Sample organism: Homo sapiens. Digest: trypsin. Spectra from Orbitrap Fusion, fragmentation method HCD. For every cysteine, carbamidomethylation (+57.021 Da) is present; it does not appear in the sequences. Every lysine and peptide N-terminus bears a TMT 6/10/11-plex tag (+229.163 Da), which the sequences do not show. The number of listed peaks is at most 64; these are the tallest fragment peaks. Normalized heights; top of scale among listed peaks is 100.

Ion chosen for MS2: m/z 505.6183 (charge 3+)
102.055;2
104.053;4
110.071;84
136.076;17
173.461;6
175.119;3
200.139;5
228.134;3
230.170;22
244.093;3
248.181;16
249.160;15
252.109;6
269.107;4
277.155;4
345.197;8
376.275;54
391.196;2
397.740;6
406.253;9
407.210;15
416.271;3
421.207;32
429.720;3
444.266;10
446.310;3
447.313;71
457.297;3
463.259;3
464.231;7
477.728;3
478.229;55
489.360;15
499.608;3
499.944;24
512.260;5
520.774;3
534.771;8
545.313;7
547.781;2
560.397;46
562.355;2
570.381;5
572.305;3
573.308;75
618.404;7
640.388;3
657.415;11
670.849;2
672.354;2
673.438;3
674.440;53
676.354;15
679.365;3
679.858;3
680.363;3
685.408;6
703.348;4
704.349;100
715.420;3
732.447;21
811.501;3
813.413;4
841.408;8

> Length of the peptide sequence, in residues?
It has 9 residues.

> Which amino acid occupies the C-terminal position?
Lysine, written K.

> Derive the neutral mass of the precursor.
1513.833 Da, from (m/z − 1.00728) × 3.

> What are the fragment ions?
376.275 -> y1 +K, 447.313 -> y2 +A, 560.397 -> y3 +L, 674.440 -> y4 +N, 811.501 -> y5 +H, 406.253 -> y5²⁺, 345.197 -> b1 +D, 444.266 -> b2 +V, 573.308 -> b3 +E, 704.349 -> b4 +M, 841.408 -> b5 +H, 421.207 -> b5²⁺, 478.229 -> b6²⁺ +N, 534.771 -> b7²⁺ +L, 657.415 -> y4-NH3, 397.740 -> y5-NH3²⁺, 463.259 -> y6-NH3²⁺, 416.271 -> a2, 545.313 -> a3, 676.354 -> a4, 813.413 -> a5, 499.944 -> precursor-NH3³⁺, 200.139 -> internal-NL-CO, 228.134 -> internal-NL, 252.109 -> internal-HN, 269.107 -> internal-MH, 102.055 -> immonium E, 104.053 -> immonium M, 110.071 -> immonium H, 230.170 -> tag ion

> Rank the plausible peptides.
DVEMHNLAK
Match confidence: very strong

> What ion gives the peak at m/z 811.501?
The ion y5 accounts for m/z 811.501: the last 5 residues (HNLAK), charge 1+.

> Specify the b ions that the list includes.
b1, b2, b3, b4, b5, b6 and b7.

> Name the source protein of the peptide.
Cilia- and flagella-associated protein 43 (CFAP43, Q8NDM7), residues 866 to 874.

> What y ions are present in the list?
y1, y2, y3, y4 and y5.